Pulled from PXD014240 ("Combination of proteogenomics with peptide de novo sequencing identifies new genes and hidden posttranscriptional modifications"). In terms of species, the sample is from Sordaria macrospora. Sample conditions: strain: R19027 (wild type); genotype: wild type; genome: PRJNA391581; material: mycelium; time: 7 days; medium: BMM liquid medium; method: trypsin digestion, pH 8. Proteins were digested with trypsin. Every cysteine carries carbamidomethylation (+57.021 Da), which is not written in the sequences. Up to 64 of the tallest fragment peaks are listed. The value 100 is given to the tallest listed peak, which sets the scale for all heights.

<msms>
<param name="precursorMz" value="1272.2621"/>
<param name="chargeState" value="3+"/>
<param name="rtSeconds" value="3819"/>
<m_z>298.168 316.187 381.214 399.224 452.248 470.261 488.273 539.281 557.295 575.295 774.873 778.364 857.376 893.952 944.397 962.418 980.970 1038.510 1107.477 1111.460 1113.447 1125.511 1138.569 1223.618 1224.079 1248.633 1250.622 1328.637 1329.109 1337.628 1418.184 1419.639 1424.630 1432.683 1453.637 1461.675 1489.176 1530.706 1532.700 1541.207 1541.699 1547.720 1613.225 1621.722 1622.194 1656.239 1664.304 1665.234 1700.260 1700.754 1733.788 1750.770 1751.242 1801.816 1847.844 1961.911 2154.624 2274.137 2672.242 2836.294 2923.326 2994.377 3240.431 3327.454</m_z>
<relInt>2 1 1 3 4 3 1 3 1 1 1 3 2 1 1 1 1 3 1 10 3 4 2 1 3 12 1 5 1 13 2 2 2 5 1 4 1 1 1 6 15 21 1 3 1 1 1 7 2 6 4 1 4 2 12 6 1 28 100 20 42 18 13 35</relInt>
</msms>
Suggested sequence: TLTTASCSASYPEGDSLLLNGEPSDVSGARPQACFR
Assignment confidence: high, 90%
Precursor error: +1.8 ppm; Intensity explained: 55%; Bond coverage: 13 of 35; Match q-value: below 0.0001; Neutral mass: 3813.764 Da; Residues the ladder does not order: T1-T3, T4-A5, C7-A9, P12-D15, S16-L18, G21-E22, P23-D25, V26-R30, P31-R36
Fragment matches:
- 2672.24: y25
- 3327.45: y31
- 2274.14: y21
- 1547.72: y14
- 3240.43: y30
- 1248.63: y11
- 1847.84: y17
- 1432.68: y13-H2O
- 1733.79: y16
- 1461.68: y27++
- 470.26: b5-H2O
- 778.36: y6
- 399.22: b4-H2O
- 1418.18: y26++
- 575.30: b6
- 962.42: b10-H2O
- 316.19: b3
- 1530.71: y14-NH3
- 980.97: y18++
- 488.27: b5
- 557.30: b6-H2O